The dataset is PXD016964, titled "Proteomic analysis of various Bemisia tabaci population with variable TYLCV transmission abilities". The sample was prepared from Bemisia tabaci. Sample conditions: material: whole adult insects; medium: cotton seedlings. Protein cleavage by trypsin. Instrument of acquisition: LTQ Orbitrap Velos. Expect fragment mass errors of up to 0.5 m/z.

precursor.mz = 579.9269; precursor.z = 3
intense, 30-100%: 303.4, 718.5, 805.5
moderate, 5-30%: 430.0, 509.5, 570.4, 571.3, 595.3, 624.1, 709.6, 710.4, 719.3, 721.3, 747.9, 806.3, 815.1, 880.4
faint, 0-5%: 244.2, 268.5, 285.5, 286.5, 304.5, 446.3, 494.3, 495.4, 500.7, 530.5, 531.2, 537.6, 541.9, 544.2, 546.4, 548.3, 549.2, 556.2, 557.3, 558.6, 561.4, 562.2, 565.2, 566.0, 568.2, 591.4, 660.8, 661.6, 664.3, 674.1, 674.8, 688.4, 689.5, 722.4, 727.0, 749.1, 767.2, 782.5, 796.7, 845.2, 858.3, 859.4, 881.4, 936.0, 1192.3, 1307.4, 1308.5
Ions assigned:
549.2  y4
664.3  y5
721.3  y6
858.3  y7
430.0  y7++
495.4  y8++
747.9  y13++
805.5  y14++
591.4  b5
880.4  b8
509.5  b9++
595.3  b11++
660.8  b12++
718.5  b13++
782.5  b14++
565.2  y10-H2O++
709.6  b13-H2O++ or b13-NH3++
722.4  y6 isotope
859.4  y7 isotope
881.4  b8 isotope
Best candidate: KDFTVSAMHGDMDQR (high, 99%)
Molecular formula: C71H112N22O25S2
Calculated mass: 1736.7610 Da
Explained intensity: 58%
Bond coverage: 11 of 14
Species: Bemisia tabaci
Measured neutral mass: 1736.759 Da